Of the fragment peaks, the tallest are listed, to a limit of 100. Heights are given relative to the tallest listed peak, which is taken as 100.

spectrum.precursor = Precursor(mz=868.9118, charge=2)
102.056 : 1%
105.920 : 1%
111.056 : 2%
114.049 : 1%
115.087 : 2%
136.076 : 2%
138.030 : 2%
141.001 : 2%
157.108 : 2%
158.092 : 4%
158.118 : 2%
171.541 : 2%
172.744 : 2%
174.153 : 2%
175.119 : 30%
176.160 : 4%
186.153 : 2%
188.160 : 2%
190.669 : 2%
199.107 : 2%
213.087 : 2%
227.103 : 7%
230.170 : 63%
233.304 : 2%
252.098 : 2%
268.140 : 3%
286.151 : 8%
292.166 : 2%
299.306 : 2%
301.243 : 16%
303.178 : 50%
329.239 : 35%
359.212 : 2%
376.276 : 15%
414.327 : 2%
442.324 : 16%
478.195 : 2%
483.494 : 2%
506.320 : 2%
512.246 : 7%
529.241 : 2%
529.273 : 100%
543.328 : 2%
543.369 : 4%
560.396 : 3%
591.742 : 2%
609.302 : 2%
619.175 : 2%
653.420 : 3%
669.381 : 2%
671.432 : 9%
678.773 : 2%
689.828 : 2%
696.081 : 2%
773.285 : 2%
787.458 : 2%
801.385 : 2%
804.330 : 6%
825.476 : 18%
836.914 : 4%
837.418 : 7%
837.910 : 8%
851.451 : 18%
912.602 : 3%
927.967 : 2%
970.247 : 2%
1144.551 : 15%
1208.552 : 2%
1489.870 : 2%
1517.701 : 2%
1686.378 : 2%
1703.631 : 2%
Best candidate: [TMT6plex]-VLTQM[Oxidation]DC[Carbamidomethyl]DPEQR
Chance of being right: 0.99
Also possible: none
Precursor mass error: +1.1 ppm
Share of listed intensity explained: 73%
Backbone bonds with an ion: 8 of 11
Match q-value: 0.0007
Protein: Dystonin (Dst, Q91ZU6)
Residues: 3182-3193
Measured neutral mass: 1735.809 Da
Order not fixed by the main ion series: M5-D6, C7-D8, P9-E10
Marked peaks: 175.119 [y1]; 303.178 [y2]; 529.273 [y4]; 804.330 [y6]; 329.239 [b1]; 442.324 [b2]; 543.369 [b3]; 671.432 [b4]; 1208.552 [b8]; 157.108 [y1-H2O]; 158.092 [y1-NH3]; 286.151 [y2-NH3]; 512.246 [y4-NH3]; 653.420 [b4-H2O]; 1144.551 [b8-CH4SO]; 301.243 [a1]; 414.327 [a2]; 836.914 [parent-CH4SO 2+]; 199.107 [int(PE-CO)]; 213.087 [int(DP)]; 227.103 [int(PE)]; 102.056 [immonium E]; 230.170 [intact tag]; 837.418 [parent-CH4SO 2+ 13C]

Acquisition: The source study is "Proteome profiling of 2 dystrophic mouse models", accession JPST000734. Organism(s): Mus musculus. Conditions of this sample: strain: C57BL/6 background; material: tibialis anterior muscle; health: mixed: healthy and Duchenne muscular dystrophy models; time: 80 weeks of age; multiplexed genotypes: wild type, mdx, mdx52 (3 mice each); fraction: IEF fraction 17. The digest was prepared with trypsin. Precursors were fragmented using HCD; instrument: Q Exactive.